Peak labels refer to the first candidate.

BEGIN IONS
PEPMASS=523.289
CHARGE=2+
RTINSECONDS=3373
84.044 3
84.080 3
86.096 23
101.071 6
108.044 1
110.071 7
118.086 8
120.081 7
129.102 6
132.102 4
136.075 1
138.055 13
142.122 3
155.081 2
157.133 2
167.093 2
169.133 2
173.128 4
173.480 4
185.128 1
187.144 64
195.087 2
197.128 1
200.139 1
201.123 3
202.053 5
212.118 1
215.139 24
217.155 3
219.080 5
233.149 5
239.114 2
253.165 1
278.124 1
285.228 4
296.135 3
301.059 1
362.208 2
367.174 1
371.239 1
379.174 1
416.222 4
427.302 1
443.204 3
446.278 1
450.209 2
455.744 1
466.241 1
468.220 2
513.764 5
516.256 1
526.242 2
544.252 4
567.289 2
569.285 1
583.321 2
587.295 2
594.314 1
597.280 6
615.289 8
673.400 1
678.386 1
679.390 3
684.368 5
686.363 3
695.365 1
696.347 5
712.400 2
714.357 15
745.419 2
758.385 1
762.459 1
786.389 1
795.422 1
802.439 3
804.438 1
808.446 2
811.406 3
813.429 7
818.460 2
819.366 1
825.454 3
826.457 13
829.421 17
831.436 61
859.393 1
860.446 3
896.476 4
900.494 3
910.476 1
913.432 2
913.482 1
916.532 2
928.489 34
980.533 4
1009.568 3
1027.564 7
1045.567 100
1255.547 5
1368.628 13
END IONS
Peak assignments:
  118.086 y1
  217.155 y2
  583.321 y6
  684.368 y7
  831.436 y8
  416.222 y8^2+
  215.139 b2
  362.208 b3
  758.385 b7
  829.421 b8
  928.489 b9
  813.429 y8-H2O
  197.128 b2-H2O
  811.406 b8-H2O
  910.476 b9-H2O
  455.744 b9-H2O^2+
  187.144 a2
  900.494 a9
  1045.567 parent
  167.093 internal GH-CO
  195.087 internal GH
  239.114 internal HT
  278.124 internal TGH-H2O
  296.135 internal TGH
  367.174 internal GHTA
  443.204 internal FTGH
  86.096 imm L/I
  110.071 imm H
  120.081 imm F
Peptide: TIFTGHTAVV, probability 99%
Formula: C48H76N12O14
Monoisotopic mass: 1044.5604 Da
Bond coverage: 6 of 9
Taxon: Homo sapiens
Neutral mass: 1044.563 Da
Residues whose order the peaks leave open: T1-I2, G5-T7

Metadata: Species: Homo sapiens. Recorded for this sample: run type: fraction series; strain: SK-N-MC expressing HLA-A*02:01; material: cells; health: Ewing sarcoma; treatment: untreated; extract: HLA class I peptides (bb7.2 immunoprecipitation); fraction: 10. Peptides analyzed as is, no protease digest. Spectra were acquired on Orbitrap Fusion.